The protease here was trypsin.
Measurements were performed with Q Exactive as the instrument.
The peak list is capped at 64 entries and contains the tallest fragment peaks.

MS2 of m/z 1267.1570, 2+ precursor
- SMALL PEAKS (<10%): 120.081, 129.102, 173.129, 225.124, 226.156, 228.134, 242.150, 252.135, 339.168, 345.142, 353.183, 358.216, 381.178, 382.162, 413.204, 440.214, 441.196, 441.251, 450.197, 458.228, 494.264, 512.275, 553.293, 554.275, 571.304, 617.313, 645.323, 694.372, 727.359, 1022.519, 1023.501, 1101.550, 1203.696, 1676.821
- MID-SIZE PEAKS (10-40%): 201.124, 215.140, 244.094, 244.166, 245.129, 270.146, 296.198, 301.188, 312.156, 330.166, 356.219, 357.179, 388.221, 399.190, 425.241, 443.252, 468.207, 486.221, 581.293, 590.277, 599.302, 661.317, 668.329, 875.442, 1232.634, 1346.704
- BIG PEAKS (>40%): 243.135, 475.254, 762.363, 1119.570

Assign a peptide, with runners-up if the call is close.
IELSSSLQTDINLPFITADSSGPK (confidence 0.99)

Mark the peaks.
1119.570 [y11], 243.135 [b2], 762.363 [y8], 475.254 [y5], 312.156 [int ELS-H2O], 215.140 [a2], 661.317 [y7], 425.241 [b4-H2O], 301.188 [y3], 590.277 [y6], 388.221 [y4], 201.124 [int LS], 875.442 [y9], 244.166 [y2], 356.219 [b3], 1346.704 [y13], 330.166 [int ELS], 245.129 [int PF], 599.302 [b6-H2O], 443.252 [b4], 225.124 [b2-H2O], 173.129 [int LS-CO], 129.102 [y1-H2O], 512.275 [b5-H2O], 617.313 [b6], 458.228 [y5-NH3], 242.150 [int LQ], 358.216 [int LPF], 1022.519 [y10], 226.156 [y2-H2O], 345.142 [int QTD], 228.134 [int IN], 1101.550 [y11-H2O], 645.323 [int PFITAD], 120.081 [F immonium]

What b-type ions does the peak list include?
b2, b3, b4 and b6.

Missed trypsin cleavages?
No.

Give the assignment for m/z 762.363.
Peak m/z 762.363 -> y8: the last 8 residues (TADSSGPK), charge 1+.